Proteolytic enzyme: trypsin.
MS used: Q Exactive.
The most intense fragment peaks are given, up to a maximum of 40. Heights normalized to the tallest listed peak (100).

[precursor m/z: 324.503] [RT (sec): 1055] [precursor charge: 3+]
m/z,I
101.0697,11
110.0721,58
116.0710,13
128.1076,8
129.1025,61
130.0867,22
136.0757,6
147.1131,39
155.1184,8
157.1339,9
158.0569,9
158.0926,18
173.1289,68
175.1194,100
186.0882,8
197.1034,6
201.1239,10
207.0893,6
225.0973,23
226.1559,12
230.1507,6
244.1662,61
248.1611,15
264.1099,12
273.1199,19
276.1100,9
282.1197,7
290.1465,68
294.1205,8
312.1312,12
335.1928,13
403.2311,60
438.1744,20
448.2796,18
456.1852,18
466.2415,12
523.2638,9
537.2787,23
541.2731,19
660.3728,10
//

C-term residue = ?
That is arginine (R).

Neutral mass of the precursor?
By the relation M = (m/z − 1.00728) × 3, M is 970.487 Da.

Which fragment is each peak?
175.12 (y1); 290.15 (y2); 403.23 (y3); 660.37 (y6); 312.13 (b3); 456.19 (b5); 158.09 (y1-NH3); 273.12 (y2-NH3); 294.12 (b3-H2O); 438.17 (b5-H2O); 197.10 (internal SH-CO); 207.09 (internal SH-H2O); 225.10 (internal SH); 264.11 (internal HSG-H2O); 282.12 (internal HSG); 110.07 (immonium H)

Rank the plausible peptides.
SSHSGIIDR
How sure: firm
Other candidates: none in contention